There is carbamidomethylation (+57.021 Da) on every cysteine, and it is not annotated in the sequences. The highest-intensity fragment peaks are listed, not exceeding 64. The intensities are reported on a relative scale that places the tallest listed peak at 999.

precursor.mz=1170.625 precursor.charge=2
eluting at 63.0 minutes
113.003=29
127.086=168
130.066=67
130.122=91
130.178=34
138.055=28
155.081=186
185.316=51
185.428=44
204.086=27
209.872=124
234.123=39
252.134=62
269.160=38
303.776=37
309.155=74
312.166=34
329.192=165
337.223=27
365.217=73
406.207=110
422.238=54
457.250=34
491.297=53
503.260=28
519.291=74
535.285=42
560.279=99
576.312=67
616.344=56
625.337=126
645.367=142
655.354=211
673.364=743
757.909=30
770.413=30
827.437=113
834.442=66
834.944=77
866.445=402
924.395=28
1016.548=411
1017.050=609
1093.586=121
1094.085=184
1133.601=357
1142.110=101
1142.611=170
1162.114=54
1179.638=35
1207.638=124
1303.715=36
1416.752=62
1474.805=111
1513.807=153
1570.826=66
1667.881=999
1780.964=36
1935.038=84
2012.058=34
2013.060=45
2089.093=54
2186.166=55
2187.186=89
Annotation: 329.192 -> y3 +PGR; 457.250 -> y5 +GA; 625.337 -> y7 +PA; 866.445 -> y10 +PGS; 1133.601 -> y13 +PGL; 1303.715 -> y15 +GL; 1416.752 -> y16 +P[Oxidation]; 1513.807 -> y17 +P; 1570.826 -> y18 +G; 1667.881 -> y19 +P; 834.442 -> y19^2; 1780.964 -> y20 +L; 1935.038 -> y22 +PG; 1016.548 -> y23^2 +P; 2089.093 -> y24 +G; 2186.166 -> y25 +P; 1093.586 -> y25^2; 1142.110 -> y26^2 +P; 155.081 -> b2 +GP; 252.134 -> b3 +P; 309.155 -> b4 +G; 406.207 -> b5 +P; 503.260 -> b6 +P; 560.279 -> b7 +G; 673.364 -> b8 +L; 770.413 -> b9 +P; 827.437 -> b10 +G; 1207.638 -> b14; 1474.805 -> b17 +PGL; 2012.058 -> b24; 312.166 -> y3-17; 234.123 -> b3-18; 655.354 -> b8-18; 127.086 -> a2; 645.367 -> a8; 1162.114 -> precursor-17^2; 365.217 -> int PPGL; 422.238 -> int PGLPG; 519.291 -> int PGPPGL; 535.285 -> int PGPP[Oxidation]GL; 834.944 -> y19^2 13C; 1017.050 -> y23^2 13C; 1094.085 -> y25^2 13C; 1142.611 -> y26^2 13C; 2013.060 -> b24 13C; 2187.186 -> y25 13C
Call: GPPGPPGLPGPP[Oxidation]GLPGLPGSPAGAPGR (confidence 0.90)
Elemental formula: C106H166N30O30
Backbone bonds with an ion: 17 of 26
Neutral mass: 2339.235 Da
Residues the ladder does not order: G13-L14, P15-L17, P18-S20, P21-A22, G23-A24, P25-R27

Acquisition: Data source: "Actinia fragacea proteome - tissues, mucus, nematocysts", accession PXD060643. The sample comes from Actinia fragacea. Sample details: extract: SDT buffer protein extract, trypsin digest. Digestion enzyme: trypsin. Note that the data were acquired on Q Exactive HF with HCD fragmentation.